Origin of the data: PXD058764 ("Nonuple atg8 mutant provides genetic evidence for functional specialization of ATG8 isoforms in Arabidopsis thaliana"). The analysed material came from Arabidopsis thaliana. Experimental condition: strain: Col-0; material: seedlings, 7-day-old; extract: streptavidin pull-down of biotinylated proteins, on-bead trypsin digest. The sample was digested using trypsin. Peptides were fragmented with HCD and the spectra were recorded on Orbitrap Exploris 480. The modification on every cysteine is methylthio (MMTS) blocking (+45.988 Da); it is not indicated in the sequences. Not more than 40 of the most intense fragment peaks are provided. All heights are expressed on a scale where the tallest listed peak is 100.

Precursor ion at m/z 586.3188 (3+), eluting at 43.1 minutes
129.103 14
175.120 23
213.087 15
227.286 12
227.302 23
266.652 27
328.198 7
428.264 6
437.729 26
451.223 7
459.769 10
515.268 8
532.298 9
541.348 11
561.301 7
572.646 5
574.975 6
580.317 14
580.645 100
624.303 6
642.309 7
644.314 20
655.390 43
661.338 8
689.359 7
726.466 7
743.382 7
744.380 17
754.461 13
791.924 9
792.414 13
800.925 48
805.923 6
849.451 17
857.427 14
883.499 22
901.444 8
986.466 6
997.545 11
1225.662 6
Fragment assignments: 175.120: y1; 266.652: y4^2; 328.198: b6^2; 428.264: b4; 437.729: y7^2; 515.268: y4-NH3; 532.298: y4; 541.348: b5; 580.317: p-H2O^3; 580.645: p-NH3^3; 644.314: y5-NH3; 655.390: b6; 661.338: y5; 726.466: a7; 743.382: y6-NH3; 744.380: y13^2; 754.461: b7; 791.924: b14^2; 792.414: y14-NH3^2; 800.925: y14^2; 857.427: y7-NH3; 883.499: b8; 986.466: y8-NH3; 997.545: b9; 1225.662: b11
Potential peptides:
1. RLASINVENVESNRR, probability 0.99
Formula: C71H125N27O25; Theoretical neutral mass: 1755.9340 Da; Error: +0.3 ppm; Protein: Fructose-bisphosphate aldolase 6, cytosolic (FBA6, Q9SJQ9); Residues whose order the peaks leave open: A3-S4, S12-R14